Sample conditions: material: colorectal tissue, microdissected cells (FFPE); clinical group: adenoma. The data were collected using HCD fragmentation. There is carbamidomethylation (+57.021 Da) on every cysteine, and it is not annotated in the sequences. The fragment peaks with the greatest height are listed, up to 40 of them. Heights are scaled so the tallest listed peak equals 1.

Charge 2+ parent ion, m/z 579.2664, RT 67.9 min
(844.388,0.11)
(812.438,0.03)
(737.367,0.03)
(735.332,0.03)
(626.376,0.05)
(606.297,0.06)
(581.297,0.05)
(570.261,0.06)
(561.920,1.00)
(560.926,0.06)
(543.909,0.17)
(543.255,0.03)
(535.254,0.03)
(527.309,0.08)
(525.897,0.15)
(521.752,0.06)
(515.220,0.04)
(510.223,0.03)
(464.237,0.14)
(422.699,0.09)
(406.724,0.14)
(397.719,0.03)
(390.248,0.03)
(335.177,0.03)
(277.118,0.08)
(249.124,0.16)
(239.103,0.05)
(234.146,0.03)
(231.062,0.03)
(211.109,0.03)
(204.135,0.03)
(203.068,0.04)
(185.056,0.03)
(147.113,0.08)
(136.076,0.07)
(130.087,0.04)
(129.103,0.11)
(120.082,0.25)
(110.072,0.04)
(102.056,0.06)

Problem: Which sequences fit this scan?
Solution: DDDGEVHRSK, secure

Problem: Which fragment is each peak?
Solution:
y8++	464.24
y7++	406.72
y1-H2O	129.10
y1	147.11
y4	527.31
imm(E)	102.06
prec-H2O++	570.26
y9++	521.75
y5	626.38
imm(H)	110.07
a2	203.07
y1-NH3	130.09
b2	231.06
y7-H2O++	397.72
y3	390.25
y2	234.15
y7	812.44

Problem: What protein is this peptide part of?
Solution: Tumor protein p53-inducible protein 11 (TP53I11, O14683), residues 34 to 43.